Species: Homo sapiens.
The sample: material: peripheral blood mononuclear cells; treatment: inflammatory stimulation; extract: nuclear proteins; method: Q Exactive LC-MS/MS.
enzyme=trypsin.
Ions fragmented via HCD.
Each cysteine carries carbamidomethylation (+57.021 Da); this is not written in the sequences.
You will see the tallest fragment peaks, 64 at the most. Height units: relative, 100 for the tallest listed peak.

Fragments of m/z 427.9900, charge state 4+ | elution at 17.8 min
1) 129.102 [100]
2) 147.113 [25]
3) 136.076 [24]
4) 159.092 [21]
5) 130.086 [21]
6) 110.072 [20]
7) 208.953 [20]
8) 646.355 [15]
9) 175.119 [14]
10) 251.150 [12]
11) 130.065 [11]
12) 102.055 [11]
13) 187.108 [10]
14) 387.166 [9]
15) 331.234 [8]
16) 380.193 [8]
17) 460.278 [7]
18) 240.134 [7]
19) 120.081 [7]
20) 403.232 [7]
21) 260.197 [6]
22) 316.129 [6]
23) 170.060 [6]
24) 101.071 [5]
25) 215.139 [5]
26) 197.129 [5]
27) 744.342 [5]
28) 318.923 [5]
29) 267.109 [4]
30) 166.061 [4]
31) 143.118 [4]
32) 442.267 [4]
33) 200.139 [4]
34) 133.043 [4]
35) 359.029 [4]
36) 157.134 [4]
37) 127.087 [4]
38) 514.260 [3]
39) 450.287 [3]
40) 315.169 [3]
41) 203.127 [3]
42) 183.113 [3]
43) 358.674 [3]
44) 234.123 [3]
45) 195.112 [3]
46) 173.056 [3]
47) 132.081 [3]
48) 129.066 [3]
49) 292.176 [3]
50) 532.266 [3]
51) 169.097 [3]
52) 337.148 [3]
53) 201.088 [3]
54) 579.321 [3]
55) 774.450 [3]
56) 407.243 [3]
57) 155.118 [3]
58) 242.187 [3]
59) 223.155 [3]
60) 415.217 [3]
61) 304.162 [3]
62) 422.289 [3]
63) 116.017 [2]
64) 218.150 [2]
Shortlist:
* AKLHELN[Deamidated]QKWEALK: 60%
* AKLHELNQ[Deamidated]KWEALK: 35%
The peaks do not settle the modification site.
Organism: Homo sapiens
Explained peaks, taking the likeliest candidate: 101.071 -> imm. Q, 102.055 -> imm. E, 110.072 -> imm. H, 129.102 -> y1-H2O, 130.086 -> y1-NH3, 147.113 -> y1, 159.092 -> imm. W, 183.113 -> b2-NH3, 200.139 -> b2, 242.187 -> y2-H2O, 260.197 -> y2, 315.169 -> y5-NH3 2+, 331.234 -> y3, 380.193 -> int(LHE), 387.166 -> int(WEA), 442.267 -> y4-H2O, 460.278 -> y4, 579.321 -> b5, 646.355 -> y5, 774.450 -> y6